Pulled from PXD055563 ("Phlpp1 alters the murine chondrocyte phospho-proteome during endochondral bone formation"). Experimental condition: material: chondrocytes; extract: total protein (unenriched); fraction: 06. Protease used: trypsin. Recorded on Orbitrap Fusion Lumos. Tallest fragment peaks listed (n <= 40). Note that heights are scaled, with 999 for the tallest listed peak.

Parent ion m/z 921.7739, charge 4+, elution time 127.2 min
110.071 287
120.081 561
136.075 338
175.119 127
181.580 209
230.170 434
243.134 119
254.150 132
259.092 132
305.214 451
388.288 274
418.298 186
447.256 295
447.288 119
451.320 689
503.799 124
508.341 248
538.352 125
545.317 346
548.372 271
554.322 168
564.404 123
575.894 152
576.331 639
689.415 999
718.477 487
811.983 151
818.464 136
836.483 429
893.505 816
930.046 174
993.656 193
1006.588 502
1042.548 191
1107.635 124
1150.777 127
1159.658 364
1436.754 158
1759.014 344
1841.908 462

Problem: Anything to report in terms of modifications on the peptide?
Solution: Yes, a TMTpro tag on the N-terminus, a TMTpro tag on K21 and a TMTpro tag on K25.

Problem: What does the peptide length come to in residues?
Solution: A total of 25 residues.

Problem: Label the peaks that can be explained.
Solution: 110.071 is Imm-H | 120.081 is Imm-F | 136.075 is Imm-Y | 243.134 is int. EL | 259.092 is int. EE | 305.214 is tag ion | 447.288 is b(2) | 451.320 is y(1) | 508.341 is y(2) | 575.894 is y(5)++ | 576.331 is b(3) | 689.415 is b(4) | 718.477 is y(4) | 811.983 is y(9)++ | 818.464 is b(5)-H2O | 836.483 is b(5) | 893.505 is b(6) | 930.046 is y(11)++ | 1006.588 is b(7) | 1107.635 is b(8) | 1150.777 is y(5) | 1436.754 is b(11)

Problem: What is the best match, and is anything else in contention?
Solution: [+304.2071]-AAELFGLTAEEIYLVHDELDK[+304.2071]PLGK[+304.2071] (near certain, 99%)